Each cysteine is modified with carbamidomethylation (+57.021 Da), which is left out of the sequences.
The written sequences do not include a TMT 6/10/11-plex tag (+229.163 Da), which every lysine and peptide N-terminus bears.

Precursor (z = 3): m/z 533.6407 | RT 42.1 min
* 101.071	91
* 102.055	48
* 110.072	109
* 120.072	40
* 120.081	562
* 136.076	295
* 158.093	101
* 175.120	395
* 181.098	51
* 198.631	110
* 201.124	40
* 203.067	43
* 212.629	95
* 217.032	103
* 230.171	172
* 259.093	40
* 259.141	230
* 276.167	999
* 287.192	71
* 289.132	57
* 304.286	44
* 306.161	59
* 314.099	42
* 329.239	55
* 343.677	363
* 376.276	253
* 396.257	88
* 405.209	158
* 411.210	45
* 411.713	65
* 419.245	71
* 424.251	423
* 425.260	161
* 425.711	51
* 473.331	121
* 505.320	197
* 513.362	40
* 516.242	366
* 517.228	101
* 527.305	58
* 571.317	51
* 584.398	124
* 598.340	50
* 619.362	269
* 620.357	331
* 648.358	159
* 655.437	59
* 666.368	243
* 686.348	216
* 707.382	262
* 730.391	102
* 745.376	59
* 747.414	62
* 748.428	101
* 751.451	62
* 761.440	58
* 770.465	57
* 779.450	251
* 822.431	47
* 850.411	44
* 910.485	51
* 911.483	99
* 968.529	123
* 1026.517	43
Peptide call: VYSSLLSDEK
Estimated confidence: 0.99
Formula: C66[13C]8H121N13[15N]2O23 | Calculated mass: 1597.8969 Da | Error: +2.1 ppm
Labelled peaks:
  102.06 immonium E
  136.08 immonium Y
  230.17 intact tag
  329.24 b1
  376.28 y1
  505.32 y2
  620.36 y3
  648.36 b4-H2O
  666.37 b4
  707.38 y4
  761.44 b5-H2O
  779.45 b5
Probably co-isolated: GHFDYQSLLMR [z=3] - y1 175.12, y2 306.16, y3 419.25, b2 424.25, b3 571.32, y5 619.36, b4 686.35, y7 910.49

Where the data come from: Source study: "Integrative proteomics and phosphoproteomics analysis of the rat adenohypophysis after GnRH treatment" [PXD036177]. The sample under study is from Rattus norvegicus. Sample details: material: adenohypophysis; multiplexed conditions: negative control and GnRH (gonadorelin) treated. The peptides result from digestion with trypsin. The measurements used Q Exactive HF as the mass spectrometer and HCD for fragmentation.